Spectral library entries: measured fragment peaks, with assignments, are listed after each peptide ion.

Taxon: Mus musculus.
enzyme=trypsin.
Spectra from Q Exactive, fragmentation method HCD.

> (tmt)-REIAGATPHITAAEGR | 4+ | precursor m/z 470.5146
101.071	115	?
102.055	71	imm. E
110.071	622	imm. H
112.087	62	imm. R-NH3
115.087	53	?
136.076	516	?
147.076	479	?
158.092	97	y1-NH3
173.092	69	internal AT
175.119	230	y1
197.128	42	?
201.123	59	?
207.124	134	internal PH-CO
215.114	71	y2-NH3
230.170	231	tag ion
232.140	266	y2
235.119	72	internal PH
237.168	54	?
248.181	135	?
260.160	50	?
264.174	61	?
296.196	69	?
318.654	63	?
376.275	123	?
378.732	103	b5^2
378.890	122	?
388.221	58	b9^3
390.200	139	?
392.210	113	?
400.252	123	?
407.227	115	?
414.250	327	b6^2
432.220	85	y4
440.737	76	?
442.758	256	?
450.776	284	?
455.768	320	b7-H2O^2
464.774	999	b7^2
473.327	89	?
489.261	54	?
490.265	78	?
491.286	143	?
503.257	172	y5
504.295	50	b8-H2O^2
510.314	43	?
513.300	85	b8^2
518.259	542	y10-NH3^2
527.341	74	?
543.795	48	?
560.278	70	?
567.832	81	?
581.831	57	b9^2
604.304	519	y6
653.327	215	?
681.322	448	?
717.388	180	y7
766.415	57	?
794.405	72	?
827.493	53	b6
884.515	72	?
910.530	56	b7-H2O
928.541	52	b7
1033.312	44	?
1837.478	43	?
P(correct): 0.99

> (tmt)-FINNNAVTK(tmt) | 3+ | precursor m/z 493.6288
102.055	39	?
110.071	192	?
120.081	123	imm. F
136.075	152	?
143.118	35	?
150.018	51	?
157.097	27	?
158.092	46	?
173.149	44	?
175.119	76	?
176.159	25	?
184.072	46	?
188.160	29	?
212.066	53	?
229.093	52	internal NN
230.170	574	tag ion
231.667	256	?
248.180	82	?
309.083	35	?
326.109	25	?
344.740	45	?
349.243	86	a1
350.703	24	?
358.738	97	?
359.706	30	?
376.275	420	y1
377.191	45	?
377.238	519	b1
385.705	48	?
394.219	27	?
394.264	47	?
401.284	36	?
408.215	48	?
414.290	35	?
415.281	34	?
416.729	29	?
433.296	38	?
443.734	28	?
452.248	57	?
459.311	32	y2-H2O
462.327	60	a2
463.305	27	?
473.328	28	?
476.319	30	?
477.323	999	y2
487.307	26	?
490.322	337	b2
505.335	28	?
507.350	35	?
513.360	30	?
545.331	40	?
576.393	344	y3
604.365	410	b3
621.392	32	?
647.427	64	y4
660.886	27	?
690.412	83	a4
701.381	53	b4-NH3
718.407	364	b4
804.456	42	a5
815.424	64	b5-NH3
832.450	146	b5
875.491	25	a6
903.488	54	b6
P(correct): 0.99

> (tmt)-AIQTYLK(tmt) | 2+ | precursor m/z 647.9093
101.071	39	imm. Q
102.055	58	?
110.071	107	?
120.081	53	?
136.075	57	imm. Y
173.149	59	?
175.118	31	?
175.156	36	?
176.159	80	?
186.152	35	?
188.159	93	?
210.025	32	?
230.170	999	tag ion
242.149	35	internal IQ
248.180	107	?
273.212	189	a1
301.207	464	b1
376.275	470	y1
386.296	97	a2
414.290	240	b2
428.297	23	?
447.312	53	?
453.792	27	?
454.294	27	?
467.790	47	?
468.292	88	?
473.328	28	?
477.322	45	?
489.359	171	y2
503.310	35	?
503.811	57	?
514.354	42	a3
527.301	26	?
542.349	223	b3
545.312	39	?
599.368	30	?
601.386	60	?
606.366	36	?
615.402	41	a4
625.386	28	b4-H2O
625.895	34	?
638.903	29	parent-H2O^2
639.396	35	parent-NH3^2
643.396	152	b4
652.421	143	y3
660.314	25	?
678.332	24	?
753.469	180	y4
755.448	51	?
778.463	52	a5
788.449	43	b5-H2O
806.459	131	b5
821.452	26	?
863.521	26	y5-H2O
864.501	48	y5-NH3
881.528	120	y5
919.543	93	b6
994.610	94	y6
995.479	25	?
1065.653	56	?
1119.668	25	?
1136.688	136	?
1137.686	227	?
1140.693	113	?
P(correct): 0.99

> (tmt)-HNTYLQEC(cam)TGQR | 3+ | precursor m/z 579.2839
101.071	47	imm. Q
102.055	57	imm. E
110.071	734	imm. H
112.087	57	imm. R-NH3
114.847	50	?
115.087	208	?
120.081	80	?
136.075	73	imm. Y
143.081	112	?
158.092	149	y1-NH3
158.117	68	?
165.361	52	?
175.119	460	y1
203.613	52	?
204.181	51	?
204.195	47	?
207.087	48	?
210.025	319	?
230.170	62	tag ion
235.082	49	?
248.181	433	?
252.109	91	?
258.158	51	?
258.352	52	?
269.124	47	?
291.662	72	b3^2
326.145	57	?
332.124	53	?
336.611	47	?
336.755	48	?
337.357	58	?
337.504	73	?
344.156	57	?
350.108	48	?
351.111	65	?
359.196	93	?
363.197	72	?
373.195	52	b4^2
412.182	48	?
415.739	149	?
429.736	47	b5^2
458.764	48	?
459.261	49	?
459.495	54	?
478.225	54	?
491.225	65	?
508.251	999	?
534.230	656	?
562.260	92	?
615.273	57	?
621.276	87	y5
659.390	59	?
659.779	55	?
661.040	67	?
661.435	74	?
750.316	79	y6
799.891	54	?
823.356	53	?
861.348	47	y7-NH3
878.376	84	y7
1030.622	68	?
1031.385	47	?
1033.059	72	?
1033.844	85	?
P(correct): 0.99

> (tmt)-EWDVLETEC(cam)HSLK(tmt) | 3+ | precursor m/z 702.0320
102.055	186	imm. E
110.071	999	imm. H
116.016	30	?
120.081	80	?
133.043	243	imm. C(cam)
139.111	273	?
159.091	39	imm. W
173.149	36	?
179.092	34	?
195.076	45	?
203.102	29	internal ET-CO
213.086	78	internal ET-H2O
225.098	65	internal HS
230.170	423	tag ion
231.097	51	internal ET
243.133	55	internal LE
248.180	56	?
253.075	40	?
270.101	50	internal C(cam)H-CO
281.069	46	?
298.096	122	internal C(cam)H
302.112	41	internal WD
326.170	43	?
331.217	75	a1
348.223	84	y4-H2O^2
357.228	113	y4^2
359.212	174	b1
366.161	76	?
376.275	519	y1
428.238	37	y5-H2O^2
437.243	63	y5^2
447.312	31	?
451.783	56	?
466.182	213	?
489.358	406	y2
509.297	81	?
522.724	30	?
545.289	53	b2
552.287	35	y7^2
558.379	42	y3-H2O
560.395	51	?
576.390	644	y3
586.374	29	?
622.251	47	?
647.329	36	?
660.317	609	b3
682.343	37	?
695.438	32	y4-H2O
713.352	29	?
713.448	173	y4
727.343	37	?
746.865	34	?
759.385	494	b4
791.373	32	?
872.469	264	b5
931.356	39	?
1001.511	191	b6
1084.548	46	b7-H2O
1102.558	52	b7
1103.565	63	y7
1213.592	29	b8-H2O
1231.601	60	b8
1232.607	61	y8
1391.630	30	b9
P(correct): 0.99